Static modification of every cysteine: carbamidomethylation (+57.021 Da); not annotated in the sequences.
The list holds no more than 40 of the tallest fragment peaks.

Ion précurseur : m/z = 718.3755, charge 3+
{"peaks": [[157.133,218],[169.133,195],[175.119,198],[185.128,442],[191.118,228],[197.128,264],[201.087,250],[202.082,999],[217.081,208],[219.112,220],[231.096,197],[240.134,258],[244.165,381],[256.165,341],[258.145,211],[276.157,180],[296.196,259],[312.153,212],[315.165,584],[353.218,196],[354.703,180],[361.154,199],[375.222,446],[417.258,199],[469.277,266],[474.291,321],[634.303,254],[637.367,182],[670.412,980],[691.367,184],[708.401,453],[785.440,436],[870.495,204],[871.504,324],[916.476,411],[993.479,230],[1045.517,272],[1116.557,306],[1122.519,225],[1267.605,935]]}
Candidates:
1. IAAVNPAALSEAEMDPVVVEK (confidence 0.99)
Calculated monoisotopic mass: 2152.1086 Da
Precursor neutral mass: 2152.105 Da
Peptide ends: one end was not made by the enzyme
Order not shown by the fragments: I1-A2, V4-N5, P6-A7, L9-E11, P16-V17, E20-K21
Labelled peaks: 157.133 = a2 | 169.133 = internal PV-CO | 185.128 = b2 | 197.128 = internal PV | 201.087 = internal EA | 217.081 = internal SE | 240.134 = internal PAA | 256.165 = b3 | 258.145 = y2-H2O | 276.157 = y2 | 296.196 = internal PVV | 312.153 = internal DPV | 353.218 = internal PAAL | 375.222 = y3 | 469.277 = b5 | 474.291 = y4 | 637.367 = b7 | 670.412 = y6 | 708.401 = b8 | 785.440 = y7 | 916.476 = y8 | 1045.517 = y9 | 1116.557 = y10

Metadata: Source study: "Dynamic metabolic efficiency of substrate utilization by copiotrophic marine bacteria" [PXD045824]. The study covers Alteromonas macleodii and Ruegeria pomeroyi DSS-3. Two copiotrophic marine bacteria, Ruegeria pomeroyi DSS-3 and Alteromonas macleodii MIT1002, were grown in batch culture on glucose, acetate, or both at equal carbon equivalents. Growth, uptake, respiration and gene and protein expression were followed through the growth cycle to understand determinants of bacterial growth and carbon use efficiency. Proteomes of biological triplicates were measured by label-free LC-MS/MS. Sample conditions: strain: DSS-3; material: cells; medium: acetate. The proteins were cleaved with trypsin. The measurements were made on Orbitrap Fusion.